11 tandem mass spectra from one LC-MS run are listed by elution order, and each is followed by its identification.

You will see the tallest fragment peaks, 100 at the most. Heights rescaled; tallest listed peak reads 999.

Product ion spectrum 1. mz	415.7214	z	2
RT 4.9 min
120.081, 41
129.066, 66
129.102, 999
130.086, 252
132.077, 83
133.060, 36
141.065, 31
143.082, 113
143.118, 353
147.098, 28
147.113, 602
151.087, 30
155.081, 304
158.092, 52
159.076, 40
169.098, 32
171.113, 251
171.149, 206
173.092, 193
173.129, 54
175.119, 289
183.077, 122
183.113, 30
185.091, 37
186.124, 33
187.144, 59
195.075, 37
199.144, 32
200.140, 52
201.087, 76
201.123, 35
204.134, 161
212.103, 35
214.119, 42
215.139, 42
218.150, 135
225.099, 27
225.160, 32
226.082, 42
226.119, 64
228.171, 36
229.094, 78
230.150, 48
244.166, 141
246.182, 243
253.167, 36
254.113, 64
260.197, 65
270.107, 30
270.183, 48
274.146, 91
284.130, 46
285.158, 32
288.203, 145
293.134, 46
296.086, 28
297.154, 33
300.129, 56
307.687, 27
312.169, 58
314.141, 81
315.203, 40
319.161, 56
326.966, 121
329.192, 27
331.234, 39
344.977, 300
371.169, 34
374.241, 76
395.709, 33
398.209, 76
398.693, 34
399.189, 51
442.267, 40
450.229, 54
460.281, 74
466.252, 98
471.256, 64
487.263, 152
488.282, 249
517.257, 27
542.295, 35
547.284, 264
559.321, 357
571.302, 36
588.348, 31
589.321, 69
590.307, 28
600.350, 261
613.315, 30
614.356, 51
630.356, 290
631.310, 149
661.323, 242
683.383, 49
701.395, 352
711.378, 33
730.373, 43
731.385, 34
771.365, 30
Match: EAAANNLK, probability 99%
Modifications: none | Formula: C34H59N11O13 | Matched intensity: 37%
Matched peaks: y1 at 147.113 | y2 at 260.197 | y3 at 374.241 | y4 at 488.282 | y5 at 559.321 | y6 at 630.356 | y7 at 701.395 | b2 at 201.087 | y1-18 at 129.102 | y1-17 at 130.086 | y4-17 at 471.256 | y5-17 at 542.295 | b2-18 at 183.077 | b3-18 at 254.113 | a2 at 173.092 | int. AAA at 214.119 | int. ANN at 300.129 | int. AANN at 371.169

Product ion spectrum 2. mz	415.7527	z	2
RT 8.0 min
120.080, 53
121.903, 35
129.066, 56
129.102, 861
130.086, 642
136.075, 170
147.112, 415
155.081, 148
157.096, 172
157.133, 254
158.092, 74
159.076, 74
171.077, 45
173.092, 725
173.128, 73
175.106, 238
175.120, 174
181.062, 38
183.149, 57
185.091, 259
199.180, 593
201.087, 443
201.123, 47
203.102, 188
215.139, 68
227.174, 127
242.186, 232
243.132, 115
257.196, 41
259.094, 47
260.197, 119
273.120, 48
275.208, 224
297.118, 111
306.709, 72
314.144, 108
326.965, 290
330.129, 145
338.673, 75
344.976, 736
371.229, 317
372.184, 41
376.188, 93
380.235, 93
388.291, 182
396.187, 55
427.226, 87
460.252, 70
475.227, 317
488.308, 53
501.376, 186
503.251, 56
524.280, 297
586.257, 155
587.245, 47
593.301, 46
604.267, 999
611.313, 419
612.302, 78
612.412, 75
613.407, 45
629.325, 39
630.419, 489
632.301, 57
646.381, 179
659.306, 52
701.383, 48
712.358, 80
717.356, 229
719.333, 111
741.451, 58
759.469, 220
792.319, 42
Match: AEEILKK, probability 98%
Modifications: none | Formula: C37H67N9O12 | Matched intensity: 38%
Matched peaks: y1 at 147.112 | y2 at 275.208 | y3 at 388.291 | y4 at 501.376 | y5 at 630.419 | y6 at 759.469 | y6(2+) at 380.235 | b2 at 201.087 | b3 at 330.129 | y1-18 at 129.102 | y1-17 at 130.086 | y2-18 at 257.196 | y5-18 at 612.412 | y5-18(2+) at 306.709 | y6-18 at 741.451 | y6-18(2+) at 371.229 | a2 at 173.092

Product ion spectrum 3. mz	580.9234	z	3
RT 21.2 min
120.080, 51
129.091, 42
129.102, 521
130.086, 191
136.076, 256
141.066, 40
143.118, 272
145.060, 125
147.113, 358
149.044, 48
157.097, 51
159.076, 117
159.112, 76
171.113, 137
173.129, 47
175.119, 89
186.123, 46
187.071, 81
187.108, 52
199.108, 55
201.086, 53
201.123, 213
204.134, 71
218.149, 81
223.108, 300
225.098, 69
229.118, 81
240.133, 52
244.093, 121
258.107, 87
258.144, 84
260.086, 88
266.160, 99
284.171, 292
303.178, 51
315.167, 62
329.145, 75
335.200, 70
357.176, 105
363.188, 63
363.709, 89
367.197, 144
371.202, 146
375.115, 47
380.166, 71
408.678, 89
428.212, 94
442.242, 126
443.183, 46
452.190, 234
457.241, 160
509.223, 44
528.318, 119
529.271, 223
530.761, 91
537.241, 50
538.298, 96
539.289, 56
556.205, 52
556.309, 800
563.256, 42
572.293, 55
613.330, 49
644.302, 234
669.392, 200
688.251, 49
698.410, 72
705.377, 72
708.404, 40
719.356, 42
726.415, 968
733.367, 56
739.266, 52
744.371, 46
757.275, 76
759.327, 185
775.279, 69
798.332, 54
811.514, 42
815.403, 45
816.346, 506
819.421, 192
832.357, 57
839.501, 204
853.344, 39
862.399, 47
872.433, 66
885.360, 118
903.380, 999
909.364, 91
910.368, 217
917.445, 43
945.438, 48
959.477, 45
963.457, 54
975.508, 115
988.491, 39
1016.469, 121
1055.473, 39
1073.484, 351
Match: VEQYM[Oxidation]DSGAVDM[Oxidation]VHK, probability 90%
Modifications: oxidation on M5 and oxidation on M12 | Formula: C72H113N19O27S2 | Matched intensity: 18%
Matched peaks: y1 at 147.113 | y2 at 284.171 | y6 at 744.371 | y7 at 815.403 | y8 at 872.433 | y9 at 959.477 | b2 at 229.118 | b3 at 357.176 | y1-18 at 129.102 | y1-17 at 130.086 | y2-18 at 266.160 | y8-17(2+) at 428.212 | a2 at 201.123 | immonium Y at 136.076

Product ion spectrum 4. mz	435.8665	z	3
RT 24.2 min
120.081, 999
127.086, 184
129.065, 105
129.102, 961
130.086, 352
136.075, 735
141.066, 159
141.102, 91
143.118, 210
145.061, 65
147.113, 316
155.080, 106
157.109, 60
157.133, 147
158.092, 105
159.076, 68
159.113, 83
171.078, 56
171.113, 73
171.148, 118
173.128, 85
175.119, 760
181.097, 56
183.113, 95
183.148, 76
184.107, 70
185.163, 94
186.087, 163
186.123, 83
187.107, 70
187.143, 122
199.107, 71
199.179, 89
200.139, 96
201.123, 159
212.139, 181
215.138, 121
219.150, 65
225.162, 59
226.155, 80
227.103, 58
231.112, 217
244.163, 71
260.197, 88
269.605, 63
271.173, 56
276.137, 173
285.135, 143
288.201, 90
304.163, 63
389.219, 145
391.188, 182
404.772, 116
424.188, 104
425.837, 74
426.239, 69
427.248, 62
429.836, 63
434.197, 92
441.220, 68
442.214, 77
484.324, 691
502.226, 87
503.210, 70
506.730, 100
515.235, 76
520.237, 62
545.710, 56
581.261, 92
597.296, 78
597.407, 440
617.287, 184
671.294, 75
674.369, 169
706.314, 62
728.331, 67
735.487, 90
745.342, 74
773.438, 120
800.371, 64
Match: EFFHQPESER, probability 99%
Modifications: none | Formula: C58H80N16O19 | Matched intensity: 25%
Matched peaks: y1 at 175.119 | y2 at 304.163 | y3 at 391.188 | y4 at 520.237 | y5 at 617.287 | y6 at 745.342 | y8(2+) at 515.235 | b3 at 424.188 | y1-18 at 157.109 | y1-17 at 158.092 | y4-18 at 502.226 | y4-17 at 503.210 | y6-17 at 728.331 | y8-17(2+) at 506.730 | b5-18 at 671.294 | immonium F at 120.081

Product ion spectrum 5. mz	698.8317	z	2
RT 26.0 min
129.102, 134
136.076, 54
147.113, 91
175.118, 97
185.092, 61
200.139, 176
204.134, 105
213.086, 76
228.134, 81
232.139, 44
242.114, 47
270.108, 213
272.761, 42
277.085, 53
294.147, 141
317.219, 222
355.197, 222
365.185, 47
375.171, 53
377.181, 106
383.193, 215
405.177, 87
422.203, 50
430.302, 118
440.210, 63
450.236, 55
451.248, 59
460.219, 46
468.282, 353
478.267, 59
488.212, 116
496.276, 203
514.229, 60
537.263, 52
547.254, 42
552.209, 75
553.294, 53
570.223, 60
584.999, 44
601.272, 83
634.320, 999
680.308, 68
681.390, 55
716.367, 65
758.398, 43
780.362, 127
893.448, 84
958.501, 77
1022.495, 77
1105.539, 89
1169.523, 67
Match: NIM[Oxidation]EITQM[Oxidation]TGAR, probability 90%
Modifications: oxidation on M3 and oxidation on M8 | Formula: C55H97N17O21S2 | Matched intensity: 17%
Matched peaks: y1 at 175.118 | y7 at 780.362 | y8 at 893.448 | y9 at 1022.495 | y10 at 1169.523 | b2 at 228.134 | b3 at 375.171 | y7-64 at 716.367 | b4-64 at 440.210 | b5-64 at 553.294 | a2 at 200.139

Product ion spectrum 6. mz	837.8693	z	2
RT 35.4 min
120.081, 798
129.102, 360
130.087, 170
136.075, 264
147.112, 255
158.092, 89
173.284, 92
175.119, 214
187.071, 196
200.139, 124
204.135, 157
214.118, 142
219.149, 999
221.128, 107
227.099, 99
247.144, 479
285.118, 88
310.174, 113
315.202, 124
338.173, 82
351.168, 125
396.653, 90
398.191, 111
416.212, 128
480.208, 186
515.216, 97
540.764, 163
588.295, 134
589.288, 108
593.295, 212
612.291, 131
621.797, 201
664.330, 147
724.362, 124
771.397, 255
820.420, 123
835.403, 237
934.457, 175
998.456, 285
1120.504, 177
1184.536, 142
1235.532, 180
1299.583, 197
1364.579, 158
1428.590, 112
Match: FVEDGEYGNALEM[Oxidation]GK, probability 99%
Modifications: oxidation on M13 | Formula: C72H107N17O27S | Matched intensity: 63%
Matched peaks: y1 at 147.112 | y2 at 204.135 | y3 at 351.168 | y4 at 480.208 | y5 at 593.295 | y6 at 664.330 | y8 at 835.403 | y9 at 998.456 | y11 at 1184.536 | y13 at 1428.590 | b2 at 247.144 | y1-18 at 129.102 | y1-17 at 130.087 | y4-64 at 416.212 | y8-64 at 771.397 | y9-64 at 934.457 | a2 at 219.149 | int. GE at 187.071 | immonium F at 120.081 | immonium Y at 136.075

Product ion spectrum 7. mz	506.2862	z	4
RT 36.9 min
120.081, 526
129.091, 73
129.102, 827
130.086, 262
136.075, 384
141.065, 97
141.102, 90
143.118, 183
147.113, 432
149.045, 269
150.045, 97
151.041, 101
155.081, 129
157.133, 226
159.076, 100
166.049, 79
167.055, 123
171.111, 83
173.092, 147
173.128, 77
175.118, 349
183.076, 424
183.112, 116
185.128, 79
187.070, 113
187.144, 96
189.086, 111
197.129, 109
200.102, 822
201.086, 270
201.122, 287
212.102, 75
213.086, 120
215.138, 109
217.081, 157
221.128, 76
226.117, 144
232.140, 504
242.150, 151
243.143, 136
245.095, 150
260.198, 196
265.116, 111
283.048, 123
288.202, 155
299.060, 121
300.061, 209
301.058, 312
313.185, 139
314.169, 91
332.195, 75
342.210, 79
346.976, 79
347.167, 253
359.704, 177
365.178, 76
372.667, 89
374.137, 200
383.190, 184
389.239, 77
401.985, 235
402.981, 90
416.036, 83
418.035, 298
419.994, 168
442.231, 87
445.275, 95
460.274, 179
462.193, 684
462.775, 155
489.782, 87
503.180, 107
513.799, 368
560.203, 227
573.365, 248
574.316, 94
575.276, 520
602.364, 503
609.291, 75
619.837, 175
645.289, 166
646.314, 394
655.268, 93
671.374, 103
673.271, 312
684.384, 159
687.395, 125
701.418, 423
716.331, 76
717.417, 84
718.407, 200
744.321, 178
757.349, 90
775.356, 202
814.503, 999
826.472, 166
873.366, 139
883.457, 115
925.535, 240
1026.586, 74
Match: ISEVNKIPDPNKIEIGQK, probability 90%
Modifications: none | Formula: C89H152N24O29 | Matched intensity: 15%
Matched peaks: y1 at 147.113 | y3 at 332.195 | y4 at 445.275 | y5 at 574.316 | y6 at 687.395 | y9 at 1026.586 | y9(2+) at 513.799 | y11(2+) at 619.837 | b2 at 201.122 | b6 at 671.374 | y1-18 at 129.102 | y1-17 at 130.086 | b2-18 at 183.112 | a2 at 173.128

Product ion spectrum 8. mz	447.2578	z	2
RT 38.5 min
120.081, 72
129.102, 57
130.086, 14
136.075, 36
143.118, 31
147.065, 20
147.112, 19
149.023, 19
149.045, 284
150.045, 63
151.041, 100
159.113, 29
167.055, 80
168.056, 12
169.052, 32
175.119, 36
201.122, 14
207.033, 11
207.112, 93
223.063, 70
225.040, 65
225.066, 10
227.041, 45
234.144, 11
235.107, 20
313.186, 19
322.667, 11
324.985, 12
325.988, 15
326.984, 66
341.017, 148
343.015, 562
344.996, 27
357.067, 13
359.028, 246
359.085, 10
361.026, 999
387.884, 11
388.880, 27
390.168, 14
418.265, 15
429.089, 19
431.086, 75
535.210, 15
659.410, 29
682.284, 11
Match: SFLQAISK, probability 90%
Modifications: none | Formula: C41H68N10O12 | Matched intensity: 10%
Matched peaks: y1 at 147.112 | y2 at 234.144 | y4 at 418.265 | y6 at 659.410 | b2 at 235.107 | y1-18 at 129.102 | y1-17 at 130.086 | y4-17(2+) at 201.122 | a2 at 207.112 | immonium F at 120.081

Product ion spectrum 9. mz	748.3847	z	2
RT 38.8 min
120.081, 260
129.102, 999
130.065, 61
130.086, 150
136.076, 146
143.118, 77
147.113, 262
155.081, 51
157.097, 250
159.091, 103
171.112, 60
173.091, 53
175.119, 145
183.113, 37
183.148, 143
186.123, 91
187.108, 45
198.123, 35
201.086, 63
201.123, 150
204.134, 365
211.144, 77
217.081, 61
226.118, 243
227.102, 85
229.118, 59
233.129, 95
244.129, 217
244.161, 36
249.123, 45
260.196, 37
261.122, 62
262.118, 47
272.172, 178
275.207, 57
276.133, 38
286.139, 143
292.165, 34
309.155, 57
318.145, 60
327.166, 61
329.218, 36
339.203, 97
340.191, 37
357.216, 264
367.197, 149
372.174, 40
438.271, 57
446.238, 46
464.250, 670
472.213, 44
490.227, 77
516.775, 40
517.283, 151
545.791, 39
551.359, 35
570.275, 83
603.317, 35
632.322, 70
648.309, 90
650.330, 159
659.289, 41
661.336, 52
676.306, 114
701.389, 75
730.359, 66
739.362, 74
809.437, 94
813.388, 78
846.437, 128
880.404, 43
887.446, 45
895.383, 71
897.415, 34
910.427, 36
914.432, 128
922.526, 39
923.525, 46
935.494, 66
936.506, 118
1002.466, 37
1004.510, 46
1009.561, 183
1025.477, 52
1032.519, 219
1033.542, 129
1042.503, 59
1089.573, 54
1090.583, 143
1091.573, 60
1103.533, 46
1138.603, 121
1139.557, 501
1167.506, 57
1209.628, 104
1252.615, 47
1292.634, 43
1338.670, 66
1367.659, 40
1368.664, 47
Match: KDLPQTYWPYGK, probability 99%
Modifications: none | Formula: C72H102N16O19 | Matched intensity: 61%
Matched peaks: y1 at 147.113 | y2 at 204.134 | y3 at 367.197 | y4 at 464.250 | y5 at 650.330 | y6 at 813.388 | y7 at 914.432 | y8 at 1042.503 | y9 at 1139.557 | y9(2+) at 570.275 | y10 at 1252.615 | y11 at 1367.659 | b2 at 244.129 | b3 at 357.216 | b7 at 846.437 | b8 at 1032.519 | b10 at 1292.634 | y1-18 at 129.102 | y1-17 at 130.086 | y2-18 at 186.123 | y2-17 at 187.108 | y4-18 at 446.238 | y7-17 at 897.415 | y8-17 at 1025.477 | b2-18 at 226.118 | b2-17 at 227.102 | b3-18 at 339.203 | b3-17 at 340.191 | a3 at 329.218 | int. LP-28 at 183.148 | int. DL-28 at 201.123 | int. LP at 211.144 | int. DL at 229.118 | int. PY-28 at 233.129 | int. PY at 261.122 | int. PQT-18 at 309.155 | int. PYG at 318.145 | int. PQT at 327.166 | int. PQTY at 490.227 | int. PQTYW at 676.306 | immonium Y at 136.076 | immonium W at 159.091 | y11 isotope at 1368.664

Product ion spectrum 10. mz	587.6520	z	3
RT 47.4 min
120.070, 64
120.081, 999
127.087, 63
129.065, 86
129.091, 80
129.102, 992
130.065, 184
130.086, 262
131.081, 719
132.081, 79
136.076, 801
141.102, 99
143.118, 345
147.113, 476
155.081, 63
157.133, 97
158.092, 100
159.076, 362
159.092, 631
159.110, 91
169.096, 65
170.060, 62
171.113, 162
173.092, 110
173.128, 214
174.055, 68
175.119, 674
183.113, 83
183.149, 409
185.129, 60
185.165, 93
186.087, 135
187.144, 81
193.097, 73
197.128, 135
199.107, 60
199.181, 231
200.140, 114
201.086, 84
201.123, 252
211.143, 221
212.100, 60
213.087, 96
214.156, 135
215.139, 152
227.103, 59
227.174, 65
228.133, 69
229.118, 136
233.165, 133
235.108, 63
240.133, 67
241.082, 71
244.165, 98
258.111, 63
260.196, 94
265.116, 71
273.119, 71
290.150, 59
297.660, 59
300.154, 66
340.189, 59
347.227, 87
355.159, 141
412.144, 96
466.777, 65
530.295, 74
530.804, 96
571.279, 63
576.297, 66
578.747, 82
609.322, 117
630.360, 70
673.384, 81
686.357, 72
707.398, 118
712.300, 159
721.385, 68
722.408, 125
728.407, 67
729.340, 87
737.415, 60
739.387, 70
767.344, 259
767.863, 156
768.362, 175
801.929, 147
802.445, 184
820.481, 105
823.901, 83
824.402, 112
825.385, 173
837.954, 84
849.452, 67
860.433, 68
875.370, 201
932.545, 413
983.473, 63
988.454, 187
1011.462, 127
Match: SAEENGLKPILFDSLK, probability 99%
Modifications: none | Formula: C79H129N19O26 | Matched intensity: 31%
Matched peaks: y1 at 147.113 | y2 at 260.196 | y3 at 347.227 | y5 at 609.322 | y6 at 722.408 | y8 at 932.545 | y8(2+) at 466.777 | y13(2+) at 737.415 | y14(2+) at 801.929 | b2 at 159.076 | y1-18 at 129.102 | y1-17 at 130.086 | y13-18(2+) at 728.407 | a2 at 131.081 | immonium F at 120.081

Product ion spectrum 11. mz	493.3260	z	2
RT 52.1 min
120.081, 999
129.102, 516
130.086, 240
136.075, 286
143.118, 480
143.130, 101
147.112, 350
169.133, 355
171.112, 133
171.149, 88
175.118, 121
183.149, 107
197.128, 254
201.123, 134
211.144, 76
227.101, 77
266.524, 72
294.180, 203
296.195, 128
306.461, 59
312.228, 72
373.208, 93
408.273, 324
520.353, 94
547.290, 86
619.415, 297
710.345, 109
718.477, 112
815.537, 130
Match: AVPVVLLFK, probability 99%
Modifications: none | Formula: C50H84N10O10 | Matched intensity: 77%
Matched peaks: y1 at 147.112 | y2 at 294.180 | y4 at 520.353 | y5 at 619.415 | y6 at 718.477 | y7 at 815.537 | y7(2+) at 408.273 | b2 at 171.112 | y1-18 at 129.102 | y1-17 at 130.086 | a2 at 143.118 | int. VP-28 at 169.133 | int. VP at 197.128 | int. VPV at 296.195 | int. VVL at 312.228 | immonium F at 120.081

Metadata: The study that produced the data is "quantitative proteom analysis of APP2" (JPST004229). The material is from Arabidopsis thaliana. The enzyme used for digestion was trypsin. Fragmentation by HCD; spectra measured on Orbitrap Exploris 480.